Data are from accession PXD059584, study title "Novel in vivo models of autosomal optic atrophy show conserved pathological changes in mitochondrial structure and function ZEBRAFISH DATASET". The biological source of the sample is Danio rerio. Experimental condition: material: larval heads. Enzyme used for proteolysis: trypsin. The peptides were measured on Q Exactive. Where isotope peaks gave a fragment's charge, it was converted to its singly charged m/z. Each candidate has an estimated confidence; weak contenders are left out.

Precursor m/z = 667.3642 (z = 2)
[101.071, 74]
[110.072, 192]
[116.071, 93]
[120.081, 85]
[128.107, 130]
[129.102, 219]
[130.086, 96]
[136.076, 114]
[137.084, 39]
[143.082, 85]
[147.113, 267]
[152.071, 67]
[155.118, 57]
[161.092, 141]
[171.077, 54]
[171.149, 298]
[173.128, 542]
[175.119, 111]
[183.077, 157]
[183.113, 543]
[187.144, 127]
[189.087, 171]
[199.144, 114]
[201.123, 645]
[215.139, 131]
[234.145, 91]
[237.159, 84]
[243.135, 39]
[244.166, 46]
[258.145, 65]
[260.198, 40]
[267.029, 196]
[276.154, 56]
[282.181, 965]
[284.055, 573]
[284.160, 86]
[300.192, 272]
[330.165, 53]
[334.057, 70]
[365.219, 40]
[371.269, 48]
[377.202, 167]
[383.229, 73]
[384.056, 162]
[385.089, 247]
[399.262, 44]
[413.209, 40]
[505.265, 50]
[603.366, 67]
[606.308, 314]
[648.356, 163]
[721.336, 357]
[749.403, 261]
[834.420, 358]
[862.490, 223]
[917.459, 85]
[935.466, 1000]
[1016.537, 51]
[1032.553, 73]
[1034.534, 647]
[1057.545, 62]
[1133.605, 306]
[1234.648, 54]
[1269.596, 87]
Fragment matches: Q immonium = 101.071; y(1)-H2O = 129.102; y(1)-NH3 = 130.086; y(1) = 147.113; internal-VV-CO = 171.149; a(2) = 173.128; b(2)-H2O = 183.113; internal-TL-CO = 187.144; internal-VV = 199.144; b(2) = 201.123; internal-TL = 215.139; y(2)-H2O = 258.145; y(2) = 276.154; b(3)-H2O = 282.181; b(3) = 300.192; internal-TLD = 330.165; y(3) = 377.202; b(4) = 399.262; y(4) = 505.265; y(5) = 606.308; y(6) = 721.336; y(7) = 834.420; y(8)-H2O = 917.459; y(8) = 935.466; y(9) = 1034.534; y(10) = 1133.605; y(11) = 1234.648
Suggested sequence: VTVVTLDTQTEK
Match confidence: 0.99
Modified residues: none
Theoretical neutral mass: 1332.7137 Da
Mass error: +0.1 ppm
Explained intensity: 65%
Bond coverage: 11 of 11
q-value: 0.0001
Protein: Myosin, heavy polypeptide 2, fast muscle specific isoform X1 (myhz2, Q6IQX1)
Observed mass: 1332.714 Da